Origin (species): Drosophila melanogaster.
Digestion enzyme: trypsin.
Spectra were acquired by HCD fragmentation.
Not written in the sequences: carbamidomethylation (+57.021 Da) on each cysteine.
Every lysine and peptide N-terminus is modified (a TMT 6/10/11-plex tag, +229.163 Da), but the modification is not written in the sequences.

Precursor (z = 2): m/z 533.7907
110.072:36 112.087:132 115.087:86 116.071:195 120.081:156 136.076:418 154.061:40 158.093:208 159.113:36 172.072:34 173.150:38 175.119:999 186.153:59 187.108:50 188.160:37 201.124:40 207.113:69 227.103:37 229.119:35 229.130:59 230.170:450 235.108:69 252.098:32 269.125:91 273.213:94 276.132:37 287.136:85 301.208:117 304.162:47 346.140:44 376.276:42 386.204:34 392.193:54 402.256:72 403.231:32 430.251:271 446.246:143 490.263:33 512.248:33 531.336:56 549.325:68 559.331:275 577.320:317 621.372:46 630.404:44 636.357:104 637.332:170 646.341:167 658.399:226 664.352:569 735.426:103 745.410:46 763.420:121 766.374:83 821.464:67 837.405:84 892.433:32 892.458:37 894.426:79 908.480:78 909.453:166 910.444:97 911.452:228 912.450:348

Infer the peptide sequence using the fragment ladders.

At charge 2+, a precursor m/z of 533.7907 gives a neutral mass of 1065.567 Da.

Stepping through the y ions from the C-terminus, beginning from water plus a proton (19.018):
y1 175.119: +156.101 = R
y2 304.162: +129.043 = E
y3 403.231: +99.069 = V
y4 490.263: +87.032 = S
y5 637.332: +147.069 = F
y6 766.374: +129.042 = E
From the last y ion to the whole peptide (MH+): 300.20 = A with the terminal +229.16

We read the b series from the N-terminus, starting from a proton (1.007):
b1 301.208: +300.201 = A with the terminal +229.16
b2 430.251: +129.043 = E
b3 577.320: +147.069 = F
b4 664.352: +87.032 = S
b5 763.420: +99.068 = V
b6 892.458: +129.038 = E
From the last b ion to the whole peptide (MH+, less water): 156.11 = R

The spectrum matches AEFSVER, whose calculated mass is 1065.566 Da.

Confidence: 0.99
Matched peaks:
175.119 → y1
664.352 → b4
230.170 → cleaved tag
577.320 → b3
430.251 → b2
158.093 → y1-17
637.332 → y5
646.341 → b4-18
120.081 → imm. F
112.087 → imm. R-17
763.420 → b5
301.208 → b1
636.357 → a4
735.426 → a5
273.213 → a1
287.136 → y2-17
766.374 → y6
402.256 → a2
235.108 → int FS
207.113 → int FS-28
549.325 → a3
187.108 → int SV
304.162 → y2
745.410 → b5-18
201.124 → int VE-28
892.458 → b6
159.113 → int SV-28
229.119 → int VE
386.204 → y3-17
490.263 → y4
403.231 → y3